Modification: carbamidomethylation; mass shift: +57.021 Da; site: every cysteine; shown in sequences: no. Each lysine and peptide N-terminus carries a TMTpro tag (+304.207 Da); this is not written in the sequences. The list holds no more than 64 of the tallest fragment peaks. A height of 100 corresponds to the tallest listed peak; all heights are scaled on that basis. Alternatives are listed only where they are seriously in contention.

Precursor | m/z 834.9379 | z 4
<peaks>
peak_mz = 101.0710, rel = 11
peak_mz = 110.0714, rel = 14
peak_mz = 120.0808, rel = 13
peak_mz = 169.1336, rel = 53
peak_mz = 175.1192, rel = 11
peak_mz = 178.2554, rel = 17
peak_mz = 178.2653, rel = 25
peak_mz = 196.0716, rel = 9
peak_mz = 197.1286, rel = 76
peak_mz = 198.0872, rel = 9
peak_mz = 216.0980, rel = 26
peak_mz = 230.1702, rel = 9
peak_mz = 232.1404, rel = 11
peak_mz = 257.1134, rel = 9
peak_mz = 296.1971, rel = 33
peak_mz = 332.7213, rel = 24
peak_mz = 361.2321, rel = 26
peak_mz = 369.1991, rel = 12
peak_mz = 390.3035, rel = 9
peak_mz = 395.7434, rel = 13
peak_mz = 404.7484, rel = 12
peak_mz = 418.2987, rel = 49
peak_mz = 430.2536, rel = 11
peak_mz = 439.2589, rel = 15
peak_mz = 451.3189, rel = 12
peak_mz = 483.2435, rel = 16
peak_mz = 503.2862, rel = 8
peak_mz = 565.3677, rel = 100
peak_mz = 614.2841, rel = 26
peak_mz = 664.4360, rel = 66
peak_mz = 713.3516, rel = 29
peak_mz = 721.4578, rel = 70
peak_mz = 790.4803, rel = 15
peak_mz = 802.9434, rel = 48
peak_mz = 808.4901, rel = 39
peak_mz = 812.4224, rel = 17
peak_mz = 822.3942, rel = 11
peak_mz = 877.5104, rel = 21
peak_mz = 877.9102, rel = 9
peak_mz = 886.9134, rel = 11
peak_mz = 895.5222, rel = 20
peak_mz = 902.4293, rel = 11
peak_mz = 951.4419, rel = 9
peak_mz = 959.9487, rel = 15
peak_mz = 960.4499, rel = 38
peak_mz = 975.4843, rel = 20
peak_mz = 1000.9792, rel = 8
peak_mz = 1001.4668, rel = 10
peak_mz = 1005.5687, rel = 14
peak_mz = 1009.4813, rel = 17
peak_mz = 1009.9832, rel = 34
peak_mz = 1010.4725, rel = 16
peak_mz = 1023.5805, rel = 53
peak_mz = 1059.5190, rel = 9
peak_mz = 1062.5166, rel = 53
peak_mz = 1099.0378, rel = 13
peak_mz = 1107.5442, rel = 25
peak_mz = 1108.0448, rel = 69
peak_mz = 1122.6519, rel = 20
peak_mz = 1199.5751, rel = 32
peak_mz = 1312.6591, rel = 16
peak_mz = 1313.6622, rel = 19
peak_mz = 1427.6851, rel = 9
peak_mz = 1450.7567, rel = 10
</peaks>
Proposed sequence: IFVGSSQVPVVFENTDLHSYVVMNHGR as its M+1 isotope
ID confidence: highly likely
Modifications: only the fixed ones; Chemical formula: C144[13C]7H232N38[15N]2O43S; Calculated mass: 3334.7093 Da; From protein: Nidogen-1 (Nid1, P10493); Position in protein: 440-466; Taxon: Mus musculus; Order taken from the database: P9-V10, F12-T15
Marked peaks: 175.1192 y1, 232.1404 y2, 369.1991 y3, 483.2435 y4, 614.2841 y5, 713.3516 y6, 812.4224 y7, 975.4843 y8, 1062.5166 y9, 1199.5751 y10, 1312.6591 y11, 1427.6851 y12, 959.9487 y16^2, 1009.4813 y17^2, 1107.5442 y19^2, 418.2987 b1, 565.3677 b2, 664.4360 b3, 721.4578 b4, 808.4901 b5, 895.5222 b6, 1023.5805 b7, 1122.6519 b8, 951.4419 y16-17^2, 1099.0378 y19-17^2, 790.4803 b5-18, 877.5104 b6-18, 1005.5687 b7-18, 390.3035 a1, 169.1336 internal VP-28, 197.1286 internal VP, 198.0872 internal SQ-18, 216.0980 internal SQ, 296.1971 internal VPV, 101.0710 imm. Q, 110.0714 imm. H, 120.0808 imm. F, 960.4499 y16^2+i, 1009.9832 y17^2+i, 1108.0448 y19^2+i, 1313.6622 y11+i

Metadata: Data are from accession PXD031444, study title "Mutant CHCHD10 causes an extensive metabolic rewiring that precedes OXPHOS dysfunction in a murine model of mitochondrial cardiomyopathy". The sample originates from Mus musculus. Recorded for this sample: material: heart. Digestion enzyme: trypsin. Instrument: Orbitrap Fusion Lumos, HCD.